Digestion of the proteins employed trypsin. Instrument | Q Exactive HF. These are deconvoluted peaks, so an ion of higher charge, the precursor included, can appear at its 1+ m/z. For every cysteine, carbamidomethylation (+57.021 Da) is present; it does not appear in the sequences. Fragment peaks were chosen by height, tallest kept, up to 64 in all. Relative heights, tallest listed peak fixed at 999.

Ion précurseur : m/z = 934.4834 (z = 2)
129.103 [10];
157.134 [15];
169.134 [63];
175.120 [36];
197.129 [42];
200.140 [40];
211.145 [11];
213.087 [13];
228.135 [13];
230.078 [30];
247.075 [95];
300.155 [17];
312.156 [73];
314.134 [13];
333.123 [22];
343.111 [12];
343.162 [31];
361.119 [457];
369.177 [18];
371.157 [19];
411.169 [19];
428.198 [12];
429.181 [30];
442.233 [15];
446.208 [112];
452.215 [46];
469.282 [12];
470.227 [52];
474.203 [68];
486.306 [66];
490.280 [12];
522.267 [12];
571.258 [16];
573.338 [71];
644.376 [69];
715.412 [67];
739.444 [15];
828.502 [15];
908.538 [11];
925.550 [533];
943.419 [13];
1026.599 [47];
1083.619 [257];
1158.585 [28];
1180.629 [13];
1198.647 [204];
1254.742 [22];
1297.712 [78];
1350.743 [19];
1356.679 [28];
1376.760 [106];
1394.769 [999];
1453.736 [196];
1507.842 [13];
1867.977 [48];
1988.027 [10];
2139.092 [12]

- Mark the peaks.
  175.120 is y1 +R, 486.306 is y4 +PLT, 573.338 is y5 +S, 644.376 is y6 +A, 715.412 is y7 +A, 828.502 is y8 +L, 925.550 is y9 +P, 1026.599 is y10 +T, 1083.619 is y11 +G, 1198.647 is y12 +D, 1297.712 is y13 +V, 1394.769 is y14 +P, 1507.842 is y15 +L, 247.075 is b2 +MD, 361.119 is b3 +N, 474.203 is b4 +L, 571.258 is b5 +P, 943.419 is b9, 469.282 is y4-NH3, 1180.629 is y12-H2O, 1376.760 is y14-H2O, 343.111 is b3-H2O, 333.123 is a3, 446.208 is a4, 1867.977 is prec, 169.134 is internal PV-CO, 197.129 is internal PV, 200.140 is internal NL-CO, 211.145 is internal LP, 228.135 is internal NL, 230.078 is internal DN, 312.156 is internal PVD, 343.162 is internal DNL, 369.177 is internal PVDG, 371.157 is internal DGTP, 470.227 is internal PVDGT

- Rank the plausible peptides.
  MDNLPVDGTPLAASPLTR
Certainty: very strong

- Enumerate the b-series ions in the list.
  b2, b3, b4, b5 and b9.

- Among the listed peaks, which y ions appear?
  y1, y4, y5, y6, y7, y8, y9, y10, y11, y12, y13, y14 and y15.

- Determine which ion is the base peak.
  m/z: 1394.769 | Ion: y14 | Description: the last 14 residues (PVDGTPLAASPLTR), charge 1+

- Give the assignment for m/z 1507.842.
  The ion at m/z 1507.842 is y15, corresponding to the last 15 residues (LPVDGTPLAASPLTR), charge 1+.